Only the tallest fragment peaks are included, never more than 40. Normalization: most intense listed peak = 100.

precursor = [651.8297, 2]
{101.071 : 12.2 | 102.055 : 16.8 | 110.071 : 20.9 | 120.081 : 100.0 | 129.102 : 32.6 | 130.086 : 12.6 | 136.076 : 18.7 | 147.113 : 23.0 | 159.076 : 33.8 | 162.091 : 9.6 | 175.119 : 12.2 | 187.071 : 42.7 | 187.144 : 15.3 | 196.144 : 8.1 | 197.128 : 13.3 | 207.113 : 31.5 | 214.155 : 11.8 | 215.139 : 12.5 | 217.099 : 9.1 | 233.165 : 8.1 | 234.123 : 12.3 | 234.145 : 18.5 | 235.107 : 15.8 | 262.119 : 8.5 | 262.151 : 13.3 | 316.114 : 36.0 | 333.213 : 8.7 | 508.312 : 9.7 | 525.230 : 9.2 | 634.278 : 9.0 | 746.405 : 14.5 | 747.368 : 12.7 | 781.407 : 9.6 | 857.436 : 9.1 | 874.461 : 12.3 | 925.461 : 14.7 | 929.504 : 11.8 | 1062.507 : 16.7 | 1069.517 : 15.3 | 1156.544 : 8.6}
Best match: DAELQDANLVSK
P(correct): 99%
Close rivals: none found
PTMs: none | Elemental formula: C54H91N15O22 | Theoretical neutral mass: 1301.6463 Da | Error: -1.1 ppm | Share of listed intensity explained: 42% | Backbone bonds with an ion: 7 of 11 | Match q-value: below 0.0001 | From protein: Protein lava lamp (lva, Q8MSS1) | Measured neutral mass: 1301.645 Da | Residues whose order the peaks leave open: D1-A2, D6-L9
Explained peaks: immonium Q 101.071; immonium E 102.055; y1-H2O 129.102; y1-NH3 130.086; y1 147.113; a2 159.076; b2 187.071; y2 234.145; b3 316.114; y3 333.213; y7 746.405; y8-NH3 857.436; y8 874.461; b10 1069.517; b11 1156.544

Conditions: The sample derives from Drosophila melanogaster. Digestion protease: trypsin. Precursors were fragmented using HCD; instrument: Q Exactive.